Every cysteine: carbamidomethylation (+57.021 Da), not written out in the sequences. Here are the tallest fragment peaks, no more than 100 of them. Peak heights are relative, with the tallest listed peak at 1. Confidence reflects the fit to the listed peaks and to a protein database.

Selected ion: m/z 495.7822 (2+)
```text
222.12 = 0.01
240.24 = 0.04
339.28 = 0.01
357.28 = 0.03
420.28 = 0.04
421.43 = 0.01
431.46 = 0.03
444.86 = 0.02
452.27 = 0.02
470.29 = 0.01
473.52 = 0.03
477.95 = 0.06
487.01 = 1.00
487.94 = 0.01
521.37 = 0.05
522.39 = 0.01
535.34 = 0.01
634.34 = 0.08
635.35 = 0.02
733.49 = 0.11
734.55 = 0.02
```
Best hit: TVGVVDTRK(ox)
Reliability: 0.95
Modified residues: oxidation on K9
Calculated monoisotopic mass: 989.5506 Da
Error: -0.7 ppm
Share of listed intensity explained: 84%
Protein: Probable helicase senataxin (SETX, Q7Z333)
Stretches of unproven order: T1-G3, V5-D6, T7-K9
Peak assignments:
y3 420.28
y5 634.34
y6 733.49
b4 357.28
b3-H2O 240.24
b4-H2O 339.28
p-H2O++ 487.01
y3 13C 421.43
y5 13C 635.35
y6 13C 734.55

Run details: The specimen is from Homo sapiens. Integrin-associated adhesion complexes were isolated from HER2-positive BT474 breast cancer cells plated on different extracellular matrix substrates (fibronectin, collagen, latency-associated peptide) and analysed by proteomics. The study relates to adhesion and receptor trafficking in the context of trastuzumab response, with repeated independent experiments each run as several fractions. Conditions of this sample: strain: BT474; material: isolated integrin-associated adhesion complexes. The spectra were recorded on LTQ FT. Low-resolution MS/MS; allow 0.5 m/z on fragment masses.